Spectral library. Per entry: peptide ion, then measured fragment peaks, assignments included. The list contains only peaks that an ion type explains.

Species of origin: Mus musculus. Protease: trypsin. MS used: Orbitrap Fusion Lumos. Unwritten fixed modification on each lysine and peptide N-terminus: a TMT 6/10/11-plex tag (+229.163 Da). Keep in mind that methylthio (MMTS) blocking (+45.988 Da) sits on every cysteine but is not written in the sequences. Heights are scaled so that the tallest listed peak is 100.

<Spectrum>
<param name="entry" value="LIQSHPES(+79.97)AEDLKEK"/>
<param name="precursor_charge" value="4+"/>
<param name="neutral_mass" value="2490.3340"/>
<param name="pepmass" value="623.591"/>
<moz>110.07 230.17 343.25 376.28 395.74 404.75 456.34 488.33 505.32 517.79 545.85 552.31 561.96 584.40 599.10 599.35 610.37 619.09 619.34 645.89 653.42 671.43 680.40 729.38 744.92 780.49 790.48 793.44 808.49 842.43</moz>
<intensity>49 60 12 53 8 19 14 41 13 7 15 11 24 25 41 100 10 8 10 17 13 51 44 7 28 17 8 67 33 11</intensity>
<annotation>"Imm-H" "intact tag" "b(1)" "y(1)" "b(5)-H2O^2+" "b(5)^2+" "b(2)" "y(4)^2+" "y(2)" "b(7)^2+" "y(5)^2+" "b(8)-H3PO4^2+" "y(10)^3+" "b(3)" "parent-H3PO4^4+" "parent-H3PO4^4+ isotope" "y(6)^2+" "parent-H2O^4+" "parent-H2O^4+ isotope" "y(7)^2+" "b(4)-H2O" "b(4)" "y(8)-H3PO4^2+" "y(8)^2+" "y(9)-H3PO4^2+" "a(5)" "b(5)-H2O" "y(10)-H3PO4^2+" "b(5)" "y(10)^2+"</annotation>
</Spectrum>
Probability correct: 0.99

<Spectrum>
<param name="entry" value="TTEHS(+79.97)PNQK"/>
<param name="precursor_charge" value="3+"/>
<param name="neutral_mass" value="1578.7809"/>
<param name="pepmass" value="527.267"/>
<moz>110.07 212.10 230.17 349.69 349.70 358.22 376.28 384.20 392.73 432.26 432.72 433.19 461.26 487.31 489.74 494.61 504.33 521.59 533.31 538.73 553.77 561.31 601.35 618.38 670.37 698.37 698.40 715.43 767.39 784.45</moz>
<intensity>5 2 7 7 2 6 9 11 3 2 2 5 4 3 4 100 10 3 3 1 3 16 3 8 2 5 1 11 10 2</intensity>
<annotation>"Imm-H" "int PN" "intact tag" "b(4)^2+" "y(4)-NH3^2+" "y(4)^2+" "y(1)" "b(5)-H3PO4^2+" "y(5)-H3PO4^2+" "b(2)" "b(6)-H3PO4^2+" "b(5)^2+" "y(6)-H3PO4^2+" "y(2)-NH3" "b(7)-H3PO4^2+" "parent-H3PO4^3+" "y(2)" "parent-NH3^3+" "a(3)" "b(7)^2+" "b(8)-H3PO4^2+" "b(3)" "y(3)-NH3" "y(3)" "a(4)" "b(4)" "y(4)-NH3" "y(4)" "b(5)-H3PO4" "y(5)-H3PO4"</annotation>
</Spectrum>
Probability correct: 0.99